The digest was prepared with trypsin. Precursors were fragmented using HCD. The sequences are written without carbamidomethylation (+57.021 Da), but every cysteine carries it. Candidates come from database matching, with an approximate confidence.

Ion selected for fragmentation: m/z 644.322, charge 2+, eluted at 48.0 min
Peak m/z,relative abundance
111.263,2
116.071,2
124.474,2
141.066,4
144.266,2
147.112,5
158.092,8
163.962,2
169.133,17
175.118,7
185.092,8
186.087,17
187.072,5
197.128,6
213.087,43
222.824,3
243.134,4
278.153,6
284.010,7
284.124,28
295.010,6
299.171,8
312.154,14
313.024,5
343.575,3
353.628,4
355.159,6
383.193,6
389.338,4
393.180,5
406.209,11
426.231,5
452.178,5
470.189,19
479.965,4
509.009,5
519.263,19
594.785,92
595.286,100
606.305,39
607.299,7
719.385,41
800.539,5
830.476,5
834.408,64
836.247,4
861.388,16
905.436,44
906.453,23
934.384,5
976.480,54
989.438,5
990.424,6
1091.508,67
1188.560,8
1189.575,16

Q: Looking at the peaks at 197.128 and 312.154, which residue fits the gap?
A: Subtraction gives 115.026, which matches the residue mass of aspartate (D) (115.027).

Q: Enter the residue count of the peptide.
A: Residue count: 12.

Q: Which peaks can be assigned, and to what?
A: 175.118 y1 +R; 519.263 y4 +SAW; 606.305 y5 +S; 719.385 y6 +L; 834.408 y7 +N(+0.98); 905.436 y8 +A; 976.480 y9 +A; 1091.508 y10 +D; 1188.560 y11 +P; 594.785 y11++; 197.128 b2 +VP; 312.154 b3 +D; 383.193 b4 +A; 158.092 y1-NH3; 169.133 a2; 185.092 internal-PD-CO; 187.072 internal-DA; 213.087 internal-PD; 284.124 internal-PDA; 355.159 internal-PDAA; 470.189 internal-PDAAN(+0.98); 595.286 y11++ isotope

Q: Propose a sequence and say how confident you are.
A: VPDAAN(+0.98)LSSAWR
Assignment confidence: 99%
Close rivals: none close

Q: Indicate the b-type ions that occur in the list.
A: b2, b3 and b4.

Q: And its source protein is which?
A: Solute carrier family 22 member 4 (SLC22A4, Q9H015), residues 52 to 63 (other genes whose proteins hold it: 1).

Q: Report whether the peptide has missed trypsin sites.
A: No, none.